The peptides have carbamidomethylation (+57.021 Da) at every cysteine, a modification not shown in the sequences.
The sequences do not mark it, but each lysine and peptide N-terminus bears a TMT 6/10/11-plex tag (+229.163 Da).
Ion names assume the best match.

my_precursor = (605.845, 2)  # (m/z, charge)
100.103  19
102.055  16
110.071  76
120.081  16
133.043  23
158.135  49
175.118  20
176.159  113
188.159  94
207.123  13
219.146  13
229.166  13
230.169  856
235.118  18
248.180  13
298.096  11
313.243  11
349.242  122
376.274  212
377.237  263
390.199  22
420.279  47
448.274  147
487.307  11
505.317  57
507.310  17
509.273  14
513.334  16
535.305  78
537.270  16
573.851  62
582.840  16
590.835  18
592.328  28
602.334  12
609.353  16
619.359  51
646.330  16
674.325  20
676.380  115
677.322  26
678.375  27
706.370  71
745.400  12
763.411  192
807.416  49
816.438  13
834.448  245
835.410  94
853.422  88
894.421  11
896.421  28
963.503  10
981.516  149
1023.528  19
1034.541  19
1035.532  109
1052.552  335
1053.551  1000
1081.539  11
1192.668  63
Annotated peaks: E immonium 102.055 | F immonium 120.081 | whole tag 230.169 | a1 349.242 | y1 376.274 | b1 377.237 | a2 420.279 | b2 448.274 | y2-18 487.307 | y2 505.317 | a3 507.310 | b3 535.305 | b4 592.328 | y3-17 602.334 | y3 619.359 | y4 676.380 | a5 678.375 | b5 706.370 | y5-18 745.400 | y5 763.411 | a6 807.416 | y6-18 816.438 | y6 834.448 | b6 835.410
Shortlist:
* FASGNEK: 99%
Modifications: only the fixed ones
Chemical formula: C48[13C]8H89N11[15N]2O16
Theoretical neutral mass: 1209.6759 Da
Share of listed intensity explained: 52%
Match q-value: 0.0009
Protein's organism: Nematostella vectensis
Precursor neutral mass: 1209.675 Da

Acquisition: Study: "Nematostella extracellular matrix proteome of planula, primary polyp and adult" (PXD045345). Origin (species): Nematostella vectensis. The sample: material: decellularized mesoglea (extracellular matrix). The proteins had been digested by trypsin. Spectrometer: Q Exactive.